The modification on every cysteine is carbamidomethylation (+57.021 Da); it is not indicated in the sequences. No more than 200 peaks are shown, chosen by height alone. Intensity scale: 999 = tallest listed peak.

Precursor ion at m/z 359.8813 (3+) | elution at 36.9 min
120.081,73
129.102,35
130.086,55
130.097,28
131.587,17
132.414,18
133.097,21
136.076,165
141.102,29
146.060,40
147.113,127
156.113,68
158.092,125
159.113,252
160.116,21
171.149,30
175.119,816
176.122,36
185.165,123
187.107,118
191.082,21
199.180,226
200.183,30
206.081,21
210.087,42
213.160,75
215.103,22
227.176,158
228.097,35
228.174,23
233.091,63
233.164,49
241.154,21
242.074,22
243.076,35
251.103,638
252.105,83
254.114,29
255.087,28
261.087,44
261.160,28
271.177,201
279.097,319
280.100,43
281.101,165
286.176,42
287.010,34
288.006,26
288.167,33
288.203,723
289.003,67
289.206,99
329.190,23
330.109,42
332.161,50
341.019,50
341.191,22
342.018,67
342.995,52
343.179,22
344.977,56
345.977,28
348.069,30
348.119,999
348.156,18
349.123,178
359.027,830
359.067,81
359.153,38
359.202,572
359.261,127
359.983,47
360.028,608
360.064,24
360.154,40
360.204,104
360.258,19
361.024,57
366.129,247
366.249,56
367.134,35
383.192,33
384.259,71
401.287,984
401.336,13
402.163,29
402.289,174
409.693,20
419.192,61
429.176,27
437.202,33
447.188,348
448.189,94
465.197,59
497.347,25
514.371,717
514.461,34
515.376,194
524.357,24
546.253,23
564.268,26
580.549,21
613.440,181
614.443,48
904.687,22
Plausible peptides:
1) DYSVVLLLR	0.99
Modifications: none | Bond coverage: 7 of 8 | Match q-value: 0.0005 | From protein: Albumin (ALB, P02768) | Position in protein: 364-372 | Measured neutral mass: 1076.622 Da | Residues the ladder does not order: D1-Y2
Peak annotations: 175.119 -> y1, 288.203 -> y2, 401.287 -> y3, 514.371 -> y4, 613.440 -> y5, 279.097 -> b2, 366.129 -> b3, 465.197 -> b4, 564.268 -> b5, 158.092 -> y1-NH3, 271.177 -> y2-NH3, 384.259 -> y3-NH3, 497.347 -> y4-NH3, 261.087 -> b2-H2O, 348.119 -> b3-H2O, 447.188 -> b4-H2O, 546.253 -> b5-H2O, 251.103 -> a2, 437.202 -> a4, 159.113 -> int. SV-CO, 185.165 -> int. VL-CO, 187.107 -> int. SV, 199.180 -> int. LL-CO, 213.160 -> int. VL, 227.176 -> int. LL, 286.176 -> int. SVV, 136.076 -> Y immonium, 160.116 -> int. SV-CO isotope, 176.122 -> y1 isotope, 200.183 -> int. LL-CO isotope, 252.105 -> a2 isotope, 280.100 -> b2 isotope, 289.206 -> y2 isotope, 349.123 -> b3-H2O isotope, 367.134 -> b3 isotope, 402.289 -> y3 isotope, 448.189 -> b4-H2O isotope, 515.376 -> y4 isotope, 614.443 -> y5 isotope

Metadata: Sample source (organism): Homo sapiens. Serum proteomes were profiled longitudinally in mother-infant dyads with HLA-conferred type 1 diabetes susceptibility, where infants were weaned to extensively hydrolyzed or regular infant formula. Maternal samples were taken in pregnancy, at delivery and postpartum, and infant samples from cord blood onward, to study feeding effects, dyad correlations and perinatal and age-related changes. The peptides result from digestion with trypsin. Instrument used: Q Exactive HF. Fragmentation used: HCD.